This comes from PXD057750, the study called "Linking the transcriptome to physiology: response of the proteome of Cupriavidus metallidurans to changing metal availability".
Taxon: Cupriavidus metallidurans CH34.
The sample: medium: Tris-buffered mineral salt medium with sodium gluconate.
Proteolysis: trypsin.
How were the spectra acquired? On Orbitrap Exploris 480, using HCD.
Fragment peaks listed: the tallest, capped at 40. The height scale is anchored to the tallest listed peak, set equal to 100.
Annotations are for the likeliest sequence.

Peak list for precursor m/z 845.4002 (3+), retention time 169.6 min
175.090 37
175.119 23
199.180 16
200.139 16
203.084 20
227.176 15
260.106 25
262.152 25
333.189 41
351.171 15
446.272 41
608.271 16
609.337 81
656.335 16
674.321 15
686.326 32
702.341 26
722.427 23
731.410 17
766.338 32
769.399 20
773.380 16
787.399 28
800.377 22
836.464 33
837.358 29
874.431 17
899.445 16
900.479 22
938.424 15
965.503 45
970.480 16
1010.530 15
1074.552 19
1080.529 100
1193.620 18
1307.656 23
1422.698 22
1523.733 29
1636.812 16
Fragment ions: {"y3 +M[+15.9949]GK": 351.17, "y5 +EQ": 608.27, "y7 +SA": 766.34, "y9 +TA": 938.42, "b7": 731.41, "b10 +IDD": 1074.55, "y7-CH4SO": 702.34, "y8-CH4SO": 773.38, "y9-CH4SO": 874.43}
Candidate: IGTAFQLIDDMLDYTASAEQM[+15.9949]GK 0.90
Mods: oxidation on M21; Share of listed intensity explained: 16%; Cleavages seen: 6 of 22; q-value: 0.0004; Protein: Octaprenyl diphosphate synthase (ispB, Q1LIP7); Taxon: Cupriavidus metallidurans; Observed mass: 2533.179 Da; Order not fixed by the main ion series: I1-L7, I8-D10, M11-Y14, T15-A16, S17-A18, E19-Q20, M21-K23
Probable second peptide in the scan: AMGLDSVLIITDNLDENLYLASR (3+, m/z 846.11): y1 175.12, b2 203.08, b3 260.11, y2 262.15, y3 333.19, y4 446.27, y5 609.34, b7 674.32, b8 787.40, y7 836.46, y8 965.50, y9 1080.53, y10 1193.62, y11 1307.66, y13 1523.73, y14 1636.81